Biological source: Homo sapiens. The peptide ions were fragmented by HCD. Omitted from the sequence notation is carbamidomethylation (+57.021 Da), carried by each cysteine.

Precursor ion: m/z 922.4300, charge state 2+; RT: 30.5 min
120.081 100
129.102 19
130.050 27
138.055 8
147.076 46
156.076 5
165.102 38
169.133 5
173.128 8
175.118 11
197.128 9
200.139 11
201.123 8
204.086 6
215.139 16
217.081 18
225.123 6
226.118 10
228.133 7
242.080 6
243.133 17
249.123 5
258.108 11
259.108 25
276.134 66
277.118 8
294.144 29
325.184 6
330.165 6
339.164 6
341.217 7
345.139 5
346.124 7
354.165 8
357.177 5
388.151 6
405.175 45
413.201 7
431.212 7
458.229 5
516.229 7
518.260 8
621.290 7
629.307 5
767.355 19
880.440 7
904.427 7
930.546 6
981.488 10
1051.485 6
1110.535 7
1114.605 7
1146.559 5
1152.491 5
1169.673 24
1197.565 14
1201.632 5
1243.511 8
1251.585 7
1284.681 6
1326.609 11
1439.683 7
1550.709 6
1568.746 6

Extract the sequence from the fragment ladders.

A precursor at m/z 922.4300 with charge 2+ means a neutral mass of 1842.845 Da.

y series from the C-terminal end, starting value H2O + H+ (19.018):
y1 147.076: +128.058 = Q
y2 294.144: +147.068 = F
y 767.355: +473.211 = a stretch of undetermined residues
y 880.440: +113.085 = L/I
y 981.488: +101.048 = T
y 1110.535: +129.047 = E
y 1197.565: +87.030 = S
y 1326.609: +129.044 = E
y 1439.683: +113.074 = L/I
Mass difference, last y ion to MH+: 404.17 = a stretch of undetermined residues

b-ion ladder, read starting at the N-terminus, from a single proton (1.007):
b2 276.134: +275.127 = a gap consistent with F + Q, or K + M(+15.99)
b3 405.175: +129.041 = E
b4 518.260: +113.085 = L/I
b 1550.709: +1032.449 = a stretch of undetermined residues
Gap from the last b ion to MH+ - H2O: 275.13 = a gap consistent with F + Q, or K + M(+15.99)

Result: [275.127]ELESETL[473.211]FQ, incomplete where a mass is shown. Leu and Ile weigh the same, so both are written L.

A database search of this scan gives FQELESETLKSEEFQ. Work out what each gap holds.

275.127 = FQ (calculated 275.127)
473.211 = KSEE (calculated 473.212)
Total: 1842.852 Da calculated, 1842.845 Da from the precursor.

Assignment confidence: almost certain
Marked peaks:
120.081 immonium F
130.050 y1-NH3
147.076 y1
197.128 internal TL-H2O
215.139 internal TL
217.081 internal ES
225.123 internal EL-H2O
243.133 internal EL
258.108 internal QE
259.108 b2-NH3
276.134 b2
277.118 y2-NH3
294.144 y2
330.165 internal LES
346.124 internal ESE
388.151 b3-NH3
405.175 b3
431.212 internal SETL
518.260 b4
767.355 y6
880.440 y7
981.488 y8
1110.535 y9
1197.565 y10
1326.609 y11
1439.683 y12
1550.709 b13
1568.746 y13